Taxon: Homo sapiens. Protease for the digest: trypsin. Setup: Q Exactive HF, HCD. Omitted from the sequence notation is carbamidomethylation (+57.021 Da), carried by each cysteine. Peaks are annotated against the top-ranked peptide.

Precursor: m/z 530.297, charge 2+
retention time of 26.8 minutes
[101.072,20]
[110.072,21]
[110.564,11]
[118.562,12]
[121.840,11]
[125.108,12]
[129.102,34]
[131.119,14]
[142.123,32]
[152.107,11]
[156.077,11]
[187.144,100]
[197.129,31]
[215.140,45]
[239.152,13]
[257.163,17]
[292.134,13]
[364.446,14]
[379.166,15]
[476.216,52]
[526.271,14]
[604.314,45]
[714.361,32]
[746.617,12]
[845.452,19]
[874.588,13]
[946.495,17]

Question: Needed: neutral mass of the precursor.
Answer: (m/z − 1.00728) × 2 = 1058.579 Da.

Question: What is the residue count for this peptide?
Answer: Residue count: 9.

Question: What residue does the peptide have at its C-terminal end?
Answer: Leucine or isoleucine, i.e. L/I.

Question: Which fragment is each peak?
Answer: y2 +CL at 292.134, y3 +S at 379.166, y4 +P at 476.216, y5 +K at 604.314, y7 +LQ at 845.452, y8 +T at 946.495, b2 +LT at 215.140, y6-H2O at 714.361, b2-H2O at 197.129, a2 at 187.144, internal QK at 257.163, imm. Q at 101.072

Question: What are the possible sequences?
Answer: LTLQKPSCL - 99%